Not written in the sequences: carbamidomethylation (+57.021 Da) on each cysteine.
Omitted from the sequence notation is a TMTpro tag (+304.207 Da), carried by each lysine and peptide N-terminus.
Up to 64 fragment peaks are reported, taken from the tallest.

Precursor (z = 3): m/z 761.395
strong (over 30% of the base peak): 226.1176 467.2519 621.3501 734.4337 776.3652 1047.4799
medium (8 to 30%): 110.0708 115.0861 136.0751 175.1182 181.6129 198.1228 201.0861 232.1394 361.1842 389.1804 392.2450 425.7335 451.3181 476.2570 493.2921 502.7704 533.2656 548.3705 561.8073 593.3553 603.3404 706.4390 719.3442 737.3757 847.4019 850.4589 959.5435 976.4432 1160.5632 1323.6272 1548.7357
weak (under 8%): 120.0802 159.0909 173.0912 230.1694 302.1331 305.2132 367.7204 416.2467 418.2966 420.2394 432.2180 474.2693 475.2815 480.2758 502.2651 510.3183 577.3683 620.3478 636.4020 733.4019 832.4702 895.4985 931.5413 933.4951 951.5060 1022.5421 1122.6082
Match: STQIPQYLAEAGWTAEGR (near certain)
Chemical formula: C95[13C]7H157N25[15N]2O32
Bonds covered: 16 of 17
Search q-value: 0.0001
Species: Homo sapiens
Observed mass: 2281.163 Da
Residues whose order the peaks leave open: P5-Q6
Peak assignments: 136.0751 = immonium Y; 159.0909 = immonium W; 173.0912 = internal TA; 175.1182 = y1; 198.1228 = internal PQ-CO; 201.0861 = internal AE; 226.1176 = internal PQ; 232.1394 = y2; 302.1331 = internal TAE; 305.2132 = intact tag; 361.1842 = y3; 389.1804 = internal PQY; 392.2450 = b1; 432.2180 = y4; 475.2815 = b2-H2O; 493.2921 = b2; 502.2651 = internal IPQY; 533.2656 = y5; 593.3553 = a3; 603.3404 = b3-H2O; 621.3501 = b3; 706.4390 = a4; 719.3442 = y6; 734.4337 = b4; 776.3652 = y7; 847.4019 = y8; 959.5435 = b6; 976.4432 = y9; 1047.4799 = y10; 1122.6082 = b7; 1160.5632 = y11; 1323.6272 = y12; 1548.7357 = y14

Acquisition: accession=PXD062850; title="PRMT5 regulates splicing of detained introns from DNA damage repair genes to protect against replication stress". organism=Homo sapiens. Conditions of this sample: material: Merkel cell carcinoma cells. The proteins had been digested by trypsin. For these measurements the instrument was Orbitrap Eclipse and fragmentation was done by HCD.